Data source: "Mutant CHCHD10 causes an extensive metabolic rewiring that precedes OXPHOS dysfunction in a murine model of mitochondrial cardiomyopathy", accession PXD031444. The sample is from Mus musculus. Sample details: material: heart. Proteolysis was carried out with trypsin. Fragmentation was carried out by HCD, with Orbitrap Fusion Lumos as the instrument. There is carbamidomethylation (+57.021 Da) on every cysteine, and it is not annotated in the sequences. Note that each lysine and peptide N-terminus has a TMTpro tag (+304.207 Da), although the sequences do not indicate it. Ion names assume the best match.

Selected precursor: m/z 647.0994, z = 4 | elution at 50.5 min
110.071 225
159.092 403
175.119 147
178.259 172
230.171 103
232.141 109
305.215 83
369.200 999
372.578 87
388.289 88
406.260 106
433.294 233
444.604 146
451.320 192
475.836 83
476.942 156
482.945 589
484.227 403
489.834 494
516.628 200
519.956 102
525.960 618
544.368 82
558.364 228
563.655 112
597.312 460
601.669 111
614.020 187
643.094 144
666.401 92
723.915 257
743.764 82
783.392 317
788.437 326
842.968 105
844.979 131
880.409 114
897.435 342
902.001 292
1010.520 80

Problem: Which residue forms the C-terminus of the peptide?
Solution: It is arginine (R).

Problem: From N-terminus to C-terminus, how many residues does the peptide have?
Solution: It has 16 residues.

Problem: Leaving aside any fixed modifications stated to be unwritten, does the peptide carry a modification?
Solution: None.

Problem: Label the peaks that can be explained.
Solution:
ion	m/z
y1+ +R	175.119
y2+ +G	232.141
y3+ +H	369.200
y4+ +D	484.227
y5+ +L	597.312
y6+ +W	783.392
y7+ +N	897.435
y8+ +L	1010.520
b2++ +QK	433.294
b3++ +L	489.834
b4++ +H	558.364
b4+++	372.578
b5+++ +T	406.260
b6++ +D	666.401
b6+++	444.604
b7++ +D	723.915
b7+++	482.945
b8++ +E	788.437
b8+++	525.960
b9++ +L	844.979
b9+++	563.655
b10++ +N	902.001
b10+++	601.669
y7-NH3+	880.409
imm(H)	110.071
imm(W)	159.092
tag ion	305.215

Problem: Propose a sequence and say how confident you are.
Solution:
* QKLHTDDELNWLDHGR 99%

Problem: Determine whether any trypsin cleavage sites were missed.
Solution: 1 (after K2).

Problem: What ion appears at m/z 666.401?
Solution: The ion b6++ accounts for m/z 666.401: the first 6 residues (QKLHTD), charge 2+.

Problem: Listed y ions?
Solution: y1, y2, y3, y4, y5, y6, y7 and y8.